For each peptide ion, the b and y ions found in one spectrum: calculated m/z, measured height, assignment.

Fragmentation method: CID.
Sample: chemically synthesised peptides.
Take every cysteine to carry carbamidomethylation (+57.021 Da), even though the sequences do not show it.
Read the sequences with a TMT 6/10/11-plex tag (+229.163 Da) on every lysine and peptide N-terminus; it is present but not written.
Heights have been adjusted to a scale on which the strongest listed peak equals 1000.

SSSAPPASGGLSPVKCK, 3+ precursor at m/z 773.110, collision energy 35
(1658.9664 10) y12
(1490.8765 20) y10
(1424.7583 10) b14
(1403.8445 10) y9
(1228.6371 70) b12
(1176.7175 120) y6
(1141.6051 80) b11
(1089.6854 300) y5
(1028.5210 100) b10
(1001.0638 110) y16^2
(992.6327 30) y4
(971.4995 90) b9
(957.5478 80) y15^2
(914.4781 170) b8
(893.5643 90) y3
(891.5117 130) b15^2
(878.5132 1000) y13^2
(829.9868 130) y12^2
(827.4460 90) b7
(781.4604 30) y11^2
(756.4089 60) b6
(745.9419 180) y10^2
(702.4259 110) y9^2
(673.9152 90) y8^2
(659.3562 50) b5
(645.4044 70) y7^2
(588.8624 190) y6^2
(562.3034 520) b4
(545.3464 460) y5^2
(536.3064 100) y2
(496.8200 10) y4^2
(491.2663 170) b3
(447.2858 60) y3^2
(404.2343 40) b2
(376.2757 70) y1
(317.2022 40) b1

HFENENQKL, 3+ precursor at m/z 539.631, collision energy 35
(1000.4686 32) b6
(886.4257 129) b5
(757.3831 97) b4
(731.4613 226) y4
(643.3401 226) b3
(617.4184 355) y3
(564.7672 1000) b7^2
(514.2975 64) b2
(500.7379 323) b6^2
(489.3598 839) y2
(487.7770 64) y6^2
(443.7165 355) b5^2
(430.7556 64) y5^2
(379.1952 290) b4^2
(367.2291 97) b1
(366.2343 161) y4^2
(322.1737 97) b3^2
(309.2128 32) y3^2

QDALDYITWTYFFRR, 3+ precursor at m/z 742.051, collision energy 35
(1452.7423 20) y10
(1289.6790 20) y9
(1176.5948 51) y8
(1149.5989 92) b8
(1075.5472 41) y7
(1048.5513 194) b7
(1025.5172 612) b14^2
(935.4672 367) b6
(933.9623 122) y14^2
(889.4679 71) y6
(876.4489 684) y13^2
(840.9303 61) y12^2
(788.4202 92) y5
(784.3882 61) y11^2
(772.4039 1000) b5
(726.8748 929) y10^2
(657.3769 133) b4
(645.3431 71) y9^2
(625.3569 61) y4
(588.8011 153) y8^2
(544.2928 122) b3
(538.2772 102) y7^2
(478.2885 31) y3
(473.2557 357) b2
(445.2376 31) y6^2
(394.7137 41) y5^2
(358.2288 82) b1
(331.2201 20) y2
(313.1821 20) y4^2

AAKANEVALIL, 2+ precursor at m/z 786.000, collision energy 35
(1326.8146 10) b9
(1213.7305 10) b8
(1142.6934 10) b7
(1043.6250 10) b6
(729.5023 20) b3
(720.4529 710) b10^2
(663.9109 1000) b9^2
(607.3689 640) b8^2
(571.8503 200) b7^2
(522.3161 130) b6^2

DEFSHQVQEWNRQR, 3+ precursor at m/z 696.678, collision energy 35
(1329.6273 62) b9
(1200.5847 31) b8
(1115.5704 16) y8
(1072.5261 78) b7
(1016.5021 47) y7
(973.4577 109) b6
(957.4583 781) b13^2
(893.4290 266) b12^2
(888.4435 62) y6
(872.4191 1000) y13^2
(845.3991 312) b5
(815.3784 78) b11^2
(807.8978 562) y12^2
(759.4009 78) y5
(758.3569 62) b10^2
(734.3636 109) y11^2
(708.3402 359) b4
(665.3173 562) b9^2
(622.3182 172) y9^2
(621.3082 203) b3
(600.7960 219) b8^2
(573.3216 31) y4
(558.2889 125) y8^2
(536.7667 266) b7^2
(508.7547 47) y7^2
(487.2325 719) b6^2
(474.2397 281) b2
(459.2786 31) y3
(444.7254 47) y6^2
(423.2032 250) b5^2
(380.2041 203) y5^2
(345.1971 219) b1
(303.1775 78) y2
(230.1430 94) y3^2

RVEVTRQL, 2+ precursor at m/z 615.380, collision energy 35
(970.5995 30) b6
(844.4887 450) y7
(814.4984 40) b5
(745.4203 90) y6
(713.4507 50) b4
(549.8327 410) b7^2
(517.3093 70) y4
(485.3397 1000) b2
(416.2616 50) y3
(407.7528 30) b5^2
(386.2713 350) b1
(357.2290 70) b4^2
(260.1605 20) y2

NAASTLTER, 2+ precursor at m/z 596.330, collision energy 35
(1017.5414 1000) b8
(888.4988 520) b7
(848.4472 720) y8
(787.4511 700) b6
(777.4101 670) y7
(706.3730 330) y6
(674.3671 580) b5
(619.3409 120) y5
(573.3194 500) b4
(518.2933 120) y4
(486.2874 560) b3
(415.2502 470) b2
(405.2092 120) y3
(389.2087 30) y7^2
(344.2131 610) b1
(304.1616 50) y2
(175.1190 330) y1

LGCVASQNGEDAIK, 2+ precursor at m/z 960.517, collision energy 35
(1577.7791 119) y13
(1544.7576 214) b13
(1520.7576 24) y12
(1431.6736 119) b12
(1360.7269 786) y11
(1261.6586 190) y10
(1245.6095 119) b10
(1190.6215 214) y9
(1103.5895 48) y8
(1059.5454 119) b8
(975.5308 71) y7
(945.5025 119) b7
(861.4879 119) y6
(817.4440 119) b6
(789.3932 24) y13^2
(730.4119 238) b5
(675.4238 143) y4
(659.3748 214) b4
(631.3329 167) y10^2
(560.3969 1000) y3
(489.3598 95) y2
(400.2757 24) b2
(376.2757 357) y1
(343.2543 71) b1

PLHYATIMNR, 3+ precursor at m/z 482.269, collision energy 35
(868.4346 273) y7
(740.4293 23) b4
(705.3712 841) y6
(635.8444 386) b9^2
(634.3341 1000) y5
(578.8229 341) b8^2
(577.3660 955) b3
(559.7924 159) y9^2
(533.2864 318) y4
(513.3027 91) b7^2
(503.2504 91) y8^2
(456.7607 295) b6^2
(440.3070 705) b2
(434.7209 136) y7^2
(420.2024 341) y3
(406.2368 977) b5^2
(370.7183 750) b4^2
(353.1892 182) y6^2
(317.6707 23) y5^2
(289.1619 750) y2
(267.1469 45) y4^2
(175.1190 114) y1

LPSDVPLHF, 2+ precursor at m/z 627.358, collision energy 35
(951.5712 1000) b7
(911.4622 140) y8
(838.4872 40) b6
(741.4344 840) b5
(642.3660 920) b4
(612.3504 550) y5
(544.8187 960) b8^2
(527.3391 10) b3
(513.2820 420) y4
(416.2292 30) y3
(343.2543 160) b1
(303.1452 310) y2
(257.1446 20) y4^2